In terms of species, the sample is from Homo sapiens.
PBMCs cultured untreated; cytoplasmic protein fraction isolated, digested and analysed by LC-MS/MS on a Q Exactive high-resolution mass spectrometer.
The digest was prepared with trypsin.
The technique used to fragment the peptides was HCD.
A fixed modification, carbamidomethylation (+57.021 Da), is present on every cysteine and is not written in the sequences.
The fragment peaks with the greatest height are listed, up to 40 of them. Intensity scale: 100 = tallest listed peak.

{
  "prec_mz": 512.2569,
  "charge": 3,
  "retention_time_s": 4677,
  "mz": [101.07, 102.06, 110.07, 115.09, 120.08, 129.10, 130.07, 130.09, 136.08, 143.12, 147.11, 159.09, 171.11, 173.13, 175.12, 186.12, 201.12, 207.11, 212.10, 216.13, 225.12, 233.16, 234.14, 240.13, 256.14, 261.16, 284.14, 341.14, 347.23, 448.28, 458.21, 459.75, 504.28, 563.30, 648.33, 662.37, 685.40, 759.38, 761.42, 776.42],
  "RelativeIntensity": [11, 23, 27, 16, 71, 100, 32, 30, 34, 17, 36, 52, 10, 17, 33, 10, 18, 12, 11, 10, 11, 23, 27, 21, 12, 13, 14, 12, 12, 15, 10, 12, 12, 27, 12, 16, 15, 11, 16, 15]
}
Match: EKSMPWNVDTLSK
Reliability: 99%
Chemical formula: C67H107N17O22S
Theoretical neutral mass: 1533.7497 Da
Precursor mass error: -0.6 ppm
Share of listed intensity explained: 45%
Backbone bonds with an ion: 7 of 12
Protein's organism: Homo sapiens
Labelled peaks:
a1	102.06
y1-H2O	129.10
y1-NH3	130.09
y1	147.11
immonium W	159.09
y2-H2O	216.13
y2	234.14
b2-H2O	240.13
y3	347.23
y4	448.28
b4-H2O	458.21
y5	563.30
y6	662.37
y7	776.42